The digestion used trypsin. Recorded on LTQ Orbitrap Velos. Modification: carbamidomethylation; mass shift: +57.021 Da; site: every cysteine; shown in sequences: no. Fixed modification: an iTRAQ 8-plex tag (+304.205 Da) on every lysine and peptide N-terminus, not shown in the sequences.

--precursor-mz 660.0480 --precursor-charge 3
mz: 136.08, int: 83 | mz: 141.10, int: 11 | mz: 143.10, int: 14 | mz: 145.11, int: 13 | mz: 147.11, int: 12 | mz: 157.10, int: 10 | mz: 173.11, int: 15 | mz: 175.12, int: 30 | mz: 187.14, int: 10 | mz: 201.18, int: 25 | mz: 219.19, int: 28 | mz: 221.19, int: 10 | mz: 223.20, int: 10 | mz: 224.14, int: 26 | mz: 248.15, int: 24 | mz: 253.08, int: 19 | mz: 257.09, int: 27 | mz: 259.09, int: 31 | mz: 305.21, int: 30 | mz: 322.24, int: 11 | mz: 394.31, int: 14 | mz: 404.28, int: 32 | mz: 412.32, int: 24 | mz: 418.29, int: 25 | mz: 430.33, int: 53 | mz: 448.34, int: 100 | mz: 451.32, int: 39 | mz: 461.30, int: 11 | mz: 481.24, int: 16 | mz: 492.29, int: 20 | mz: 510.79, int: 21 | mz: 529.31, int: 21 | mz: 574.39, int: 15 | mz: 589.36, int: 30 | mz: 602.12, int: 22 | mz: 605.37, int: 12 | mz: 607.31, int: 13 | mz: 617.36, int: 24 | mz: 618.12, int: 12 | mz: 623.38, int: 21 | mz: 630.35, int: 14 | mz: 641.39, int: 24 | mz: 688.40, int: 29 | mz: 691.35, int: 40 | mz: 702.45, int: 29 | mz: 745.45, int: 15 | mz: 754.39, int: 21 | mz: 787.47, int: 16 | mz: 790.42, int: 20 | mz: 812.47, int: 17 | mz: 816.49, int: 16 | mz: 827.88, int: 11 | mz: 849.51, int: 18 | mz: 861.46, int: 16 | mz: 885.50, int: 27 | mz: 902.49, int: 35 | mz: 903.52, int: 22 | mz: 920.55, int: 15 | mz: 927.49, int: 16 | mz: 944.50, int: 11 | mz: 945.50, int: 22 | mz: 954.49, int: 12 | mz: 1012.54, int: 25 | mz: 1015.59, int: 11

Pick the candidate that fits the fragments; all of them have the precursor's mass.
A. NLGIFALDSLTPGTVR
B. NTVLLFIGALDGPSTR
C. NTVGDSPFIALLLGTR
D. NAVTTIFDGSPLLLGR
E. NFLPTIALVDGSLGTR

A; NLGIFALDSLTPGTVR.

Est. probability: 0.98
Peak assignments:
175.12 y1
529.31 y5
630.35 y6
945.50 y9
589.36 b3
702.45 b4
849.51 b5
920.55 b6
812.47 y8-H2O
927.49 y9-H2O
903.52 b6-NH3
305.21 cleaved tag